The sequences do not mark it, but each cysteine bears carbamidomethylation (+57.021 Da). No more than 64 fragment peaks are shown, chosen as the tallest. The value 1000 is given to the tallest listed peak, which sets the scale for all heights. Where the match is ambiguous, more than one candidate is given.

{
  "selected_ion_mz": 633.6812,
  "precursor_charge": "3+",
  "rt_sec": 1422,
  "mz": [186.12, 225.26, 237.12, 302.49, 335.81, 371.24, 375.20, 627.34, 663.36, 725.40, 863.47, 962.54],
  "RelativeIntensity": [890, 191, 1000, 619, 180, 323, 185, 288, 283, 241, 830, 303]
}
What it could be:
#1 TYGKPVPGHVTVSICRK, 90%
Elemental formula: C84H139N25O23S; Theoretical neutral mass: 1898.0196 Da; Precursor error: +1.1 ppm; Explained intensity: 72%; Cleavages seen: 5 of 16; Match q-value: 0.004; Precursor neutral mass: 1898.022 Da; Specificity: one end was not made by the enzyme; Order not fixed by the main ion series: T1-K4, P5-V6, P7-H9, T11-V12, S13-K17
Peak annotations:
internal GK 186.12
a2 237.12
y11++ 627.34
y5 663.36
y13++ 725.40
y7 863.47
y8 962.54

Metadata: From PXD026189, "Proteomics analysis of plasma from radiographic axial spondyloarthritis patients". Origin (species): Homo sapiens. Sample conditions: material: depleted plasma; treatment: adalimumab; clinical group: axial spondyloarthritis, responder. Proteins were subjected to digestion with trypsin. Source instrument: Q Exactive HF.